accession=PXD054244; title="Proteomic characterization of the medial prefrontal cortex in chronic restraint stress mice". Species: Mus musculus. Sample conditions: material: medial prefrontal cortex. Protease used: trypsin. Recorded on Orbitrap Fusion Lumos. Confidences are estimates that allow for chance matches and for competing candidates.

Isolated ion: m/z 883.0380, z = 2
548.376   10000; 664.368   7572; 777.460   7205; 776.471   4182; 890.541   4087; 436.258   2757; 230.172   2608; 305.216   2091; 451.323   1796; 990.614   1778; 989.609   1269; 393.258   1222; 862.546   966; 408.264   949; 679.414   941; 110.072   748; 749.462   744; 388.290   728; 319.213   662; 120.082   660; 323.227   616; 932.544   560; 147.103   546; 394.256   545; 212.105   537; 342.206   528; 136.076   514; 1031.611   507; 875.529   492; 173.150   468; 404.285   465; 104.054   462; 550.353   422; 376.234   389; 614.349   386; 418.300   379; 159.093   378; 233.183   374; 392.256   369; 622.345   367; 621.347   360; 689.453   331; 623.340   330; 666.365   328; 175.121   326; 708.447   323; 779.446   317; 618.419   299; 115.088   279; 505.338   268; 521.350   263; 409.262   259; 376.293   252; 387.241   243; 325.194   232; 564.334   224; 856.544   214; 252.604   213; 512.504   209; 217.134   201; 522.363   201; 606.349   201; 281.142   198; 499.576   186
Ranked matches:
1. (tmtpro)-MLDLLVPMPK(tmtpro) (prob. 99%)
PTMs: a TMTpro tag on the N-terminus and a TMTpro tag on K10
Formula: C69[13C]14H143N13[15N]4O19S2
Bonds covered: 8 of 9
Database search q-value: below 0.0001
Protein's organism: Mus musculus
Precursor neutral mass: 1764.061 Da
Interpreted peaks: {"imm. M": 104.054, "intact tag": 305.216, "int(LDL)": 342.206, "a1": 408.264, "b1": 436.258, "y1": 451.323, "a2": 521.350, "y2": 548.376, "b3": 664.368, "y3": 679.414, "a4": 749.462, "y4": 776.471, "b4": 777.460, "a5": 862.546, "b5": 890.541, "b6": 989.609}